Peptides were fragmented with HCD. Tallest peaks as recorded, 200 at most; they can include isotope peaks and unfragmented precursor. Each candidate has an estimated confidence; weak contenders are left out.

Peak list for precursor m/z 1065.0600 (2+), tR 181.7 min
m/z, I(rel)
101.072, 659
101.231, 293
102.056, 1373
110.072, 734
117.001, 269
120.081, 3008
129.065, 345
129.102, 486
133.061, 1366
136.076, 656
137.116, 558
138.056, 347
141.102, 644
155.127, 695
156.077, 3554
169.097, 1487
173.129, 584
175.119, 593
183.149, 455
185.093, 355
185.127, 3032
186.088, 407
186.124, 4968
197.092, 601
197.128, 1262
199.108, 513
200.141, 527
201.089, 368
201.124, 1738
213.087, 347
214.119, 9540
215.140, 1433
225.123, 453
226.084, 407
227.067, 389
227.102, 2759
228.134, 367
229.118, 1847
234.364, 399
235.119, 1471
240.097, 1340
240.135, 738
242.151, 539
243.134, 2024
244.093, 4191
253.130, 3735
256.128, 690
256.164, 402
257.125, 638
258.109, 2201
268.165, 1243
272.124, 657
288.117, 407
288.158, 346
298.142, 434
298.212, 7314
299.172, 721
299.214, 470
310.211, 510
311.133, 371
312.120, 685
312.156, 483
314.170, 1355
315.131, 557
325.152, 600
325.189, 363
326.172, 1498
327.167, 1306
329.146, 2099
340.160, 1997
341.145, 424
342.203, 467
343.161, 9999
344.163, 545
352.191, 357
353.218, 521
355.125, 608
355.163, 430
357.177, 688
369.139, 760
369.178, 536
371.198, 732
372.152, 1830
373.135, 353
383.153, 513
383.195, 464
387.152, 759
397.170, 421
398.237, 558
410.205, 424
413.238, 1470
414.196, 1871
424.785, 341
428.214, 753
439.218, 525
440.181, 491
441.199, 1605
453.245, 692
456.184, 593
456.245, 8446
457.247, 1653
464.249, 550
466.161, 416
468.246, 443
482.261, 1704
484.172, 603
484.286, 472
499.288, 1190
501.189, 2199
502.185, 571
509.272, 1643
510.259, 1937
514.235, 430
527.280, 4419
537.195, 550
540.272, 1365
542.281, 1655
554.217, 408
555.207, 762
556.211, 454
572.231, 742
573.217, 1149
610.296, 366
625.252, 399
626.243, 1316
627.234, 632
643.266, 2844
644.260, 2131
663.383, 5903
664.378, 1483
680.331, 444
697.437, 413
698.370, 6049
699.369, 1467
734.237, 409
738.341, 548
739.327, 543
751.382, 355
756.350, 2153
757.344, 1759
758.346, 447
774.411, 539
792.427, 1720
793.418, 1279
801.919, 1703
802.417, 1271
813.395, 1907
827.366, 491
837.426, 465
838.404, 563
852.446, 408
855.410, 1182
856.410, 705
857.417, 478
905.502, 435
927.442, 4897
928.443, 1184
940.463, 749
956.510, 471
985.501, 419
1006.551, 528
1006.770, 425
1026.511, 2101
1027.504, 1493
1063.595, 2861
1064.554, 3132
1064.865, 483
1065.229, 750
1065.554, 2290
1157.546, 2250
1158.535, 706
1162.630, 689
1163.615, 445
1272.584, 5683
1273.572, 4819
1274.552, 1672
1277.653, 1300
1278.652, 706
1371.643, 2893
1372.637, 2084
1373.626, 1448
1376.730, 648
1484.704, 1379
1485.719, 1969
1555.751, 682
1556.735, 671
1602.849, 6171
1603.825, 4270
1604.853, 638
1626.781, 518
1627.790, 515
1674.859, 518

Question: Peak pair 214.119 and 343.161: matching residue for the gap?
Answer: The step is 129.042; glutamate (E) has residue mass 129.043 and matches it.

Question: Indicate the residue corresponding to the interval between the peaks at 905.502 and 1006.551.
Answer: The gap amounts to 101.049; the matching residue is threonine (T) at residue mass 101.048.

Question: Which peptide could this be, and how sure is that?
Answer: {"NVELAPEVDVGTLEPLLSPH": "99%"}

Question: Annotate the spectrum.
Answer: E immonium 102.056 | H immonium 110.072 | y1 156.077 | a2 186.124 | b2-NH3 197.092 | b2 214.119 | y2-H2O 235.119 | y2 253.130 | internal DVG 272.124 | internal APE 298.142 | internal ELA 314.170 | b3-H2O 325.152 | internal PEV 326.172 | y3 340.160 | internal VEL 342.203 | b3 343.161 | b3 isotope 344.163 | internal VELA 413.238 | b4-NH3 439.218 | internal PEVD 441.199 | y4 453.245 | b4 456.245 | b4 isotope 457.247 | a5 499.288 | b5-H2O 509.272 | b5-NH3 510.259 | b5 527.280 | y6 663.383 | y7-H2O 774.411 | y7 792.427 | y15++ 801.919 | y15++ isotope 802.417 | b8 852.446 | y8 905.502 | y9 1006.551 | y11 1162.630 | y13 1376.730 | y15 1602.849

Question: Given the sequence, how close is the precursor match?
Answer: Calc. m/z 1065.0599, error +0.1 ppm.

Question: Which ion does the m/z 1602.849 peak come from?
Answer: m/z 1602.849 corresponds to y15, i.e. the last 15 residues (PEVDVGTLEPLLSPH), charge 1+.

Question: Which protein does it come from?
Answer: Exocyst complex component 3 (EXOC3, O60645), residues 355 to 374.

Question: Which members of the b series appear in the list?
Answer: b2, b3, b4, b5 and b8.